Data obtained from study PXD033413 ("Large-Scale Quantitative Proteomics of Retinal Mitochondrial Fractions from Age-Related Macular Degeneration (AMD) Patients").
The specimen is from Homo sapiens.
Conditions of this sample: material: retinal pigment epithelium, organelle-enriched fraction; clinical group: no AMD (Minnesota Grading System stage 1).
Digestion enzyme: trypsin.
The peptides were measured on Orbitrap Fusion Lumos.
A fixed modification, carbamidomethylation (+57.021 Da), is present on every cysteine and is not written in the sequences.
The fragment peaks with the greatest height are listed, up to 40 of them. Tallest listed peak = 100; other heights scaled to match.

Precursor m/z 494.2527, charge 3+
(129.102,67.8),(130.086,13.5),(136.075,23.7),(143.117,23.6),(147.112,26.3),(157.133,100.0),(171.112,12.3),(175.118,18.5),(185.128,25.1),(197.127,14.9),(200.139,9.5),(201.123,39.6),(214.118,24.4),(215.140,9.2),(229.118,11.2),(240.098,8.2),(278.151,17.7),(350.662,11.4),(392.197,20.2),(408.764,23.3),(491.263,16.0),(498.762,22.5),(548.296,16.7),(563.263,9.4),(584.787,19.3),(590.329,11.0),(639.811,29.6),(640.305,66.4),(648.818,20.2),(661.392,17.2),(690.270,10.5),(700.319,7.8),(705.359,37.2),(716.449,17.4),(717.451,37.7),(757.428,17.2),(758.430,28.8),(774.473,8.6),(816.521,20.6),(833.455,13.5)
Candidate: ALQGDYKDVVNMK (0.99)
Modifications: none
Elemental formula: C64H105N17O21S
Monoisotopic mass: 1479.7392 Da
Error: -2.0 ppm
Share of listed intensity explained: 60%
Cleavages seen: 10 of 12
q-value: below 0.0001
From protein: Transmembrane and coiled-coil domain-containing protein 3 (TMCO3, Q6UWJ1)
Organism: Homo sapiens
Observed mass: 1479.736 Da
Order not fixed by the main ion series: A1-L2, G4-D5
Peak labels:
(129.102,67.8) <y1-H2O>,(130.086,13.5) <y1-NH3>,(136.075,23.7) <Imm-Y>,(143.117,23.6) <unknown>,(147.112,26.3) <y1>,(157.133,100.0) <a2>,(171.112,12.3) <unknown>,(175.118,18.5) <unknown>,(185.128,25.1) <b2>,(197.127,14.9) <unknown>,(200.139,9.5) <unknown>,(201.123,39.6) <unknown>,(214.118,24.4) <VN internal>,(215.140,9.2) <unknown>,(229.118,11.2) <unknown>,(240.098,8.2) <unknown>,(278.151,17.7) <y2>,(350.662,11.4) <unknown>,(392.197,20.2) <y3>,(408.764,23.3) <unknown>,(491.263,16.0) <y4>,(498.762,22.5) <y8(2+)>,(548.296,16.7) <unknown>,(563.263,9.4) <unknown>,(584.787,19.3) <y10(2+)>,(590.329,11.0) <y5>,(639.811,29.6) <y11-H2O(2+)>,(640.305,66.4) <y11-NH3(2+)>,(648.818,20.2) <y11(2+)>,(661.392,17.2) <unknown>,(690.270,10.5) <unknown>,(700.319,7.8) <unknown>,(705.359,37.2) <y6>,(716.449,17.4) <unknown>,(717.451,37.7) <unknown>,(757.428,17.2) <unknown>,(758.430,28.8) <unknown>,(774.473,8.6) <unknown>,(816.521,20.6) <unknown>,(833.455,13.5) <y7>